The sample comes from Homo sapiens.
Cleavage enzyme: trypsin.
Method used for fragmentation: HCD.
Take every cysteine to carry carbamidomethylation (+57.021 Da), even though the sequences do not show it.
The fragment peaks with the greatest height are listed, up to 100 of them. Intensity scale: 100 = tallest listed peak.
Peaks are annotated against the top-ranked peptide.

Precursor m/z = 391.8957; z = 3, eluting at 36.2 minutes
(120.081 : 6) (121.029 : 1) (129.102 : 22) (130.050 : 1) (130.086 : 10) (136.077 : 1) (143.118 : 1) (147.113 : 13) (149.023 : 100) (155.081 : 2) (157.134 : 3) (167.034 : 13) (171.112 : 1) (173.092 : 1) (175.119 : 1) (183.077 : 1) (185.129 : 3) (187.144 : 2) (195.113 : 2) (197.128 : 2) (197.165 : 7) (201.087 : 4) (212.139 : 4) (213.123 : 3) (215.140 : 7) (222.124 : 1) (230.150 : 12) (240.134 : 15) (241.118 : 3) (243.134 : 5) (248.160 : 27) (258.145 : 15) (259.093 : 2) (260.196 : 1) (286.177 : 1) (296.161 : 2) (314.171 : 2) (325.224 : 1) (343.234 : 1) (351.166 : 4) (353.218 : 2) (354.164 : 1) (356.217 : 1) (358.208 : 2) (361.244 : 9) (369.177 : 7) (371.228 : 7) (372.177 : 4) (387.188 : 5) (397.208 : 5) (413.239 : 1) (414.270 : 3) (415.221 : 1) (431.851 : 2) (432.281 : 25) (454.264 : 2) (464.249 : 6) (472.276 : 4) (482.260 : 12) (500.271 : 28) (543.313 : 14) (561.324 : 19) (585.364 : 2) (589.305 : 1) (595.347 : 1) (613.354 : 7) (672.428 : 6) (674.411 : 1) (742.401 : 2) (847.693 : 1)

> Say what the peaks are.
mz,ion
129.102,y1-H2O
130.086,y1-NH3
147.113,y1
157.134,int. AL-CO
173.092,int. EA-CO
183.077,int. EA-H2O
185.129,int. AL
187.144,int. LT-CO
197.128,int. LT-H2O
201.087,int. EA
215.140,int. LT
230.150,a2
240.134,b2-H2O
241.118,b2-NH3
243.134,int. EL
248.160,y2
258.145,b2
259.093,int. Q(deam)E
286.177,int. ALT
296.161,int. LEA-H2O
314.171,int. LEA
343.234,y3-H2O
354.164,int. Q(deam)EL-H2O
356.217,int. ELL
361.244,y3
369.177,b3-H2O
372.177,int. Q(deam)EL
387.188,b3
414.270,y4-H2O
415.221,int. EALT
432.281,y4
472.276,a4
482.260,b4-H2O
500.271,b4
543.313,y5-H2O
561.324,y5
585.364,a5
595.347,b5-H2O
613.354,b5
674.411,y6
742.401,b6

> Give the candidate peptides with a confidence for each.
KQ(deam)ELLEALTK - 99%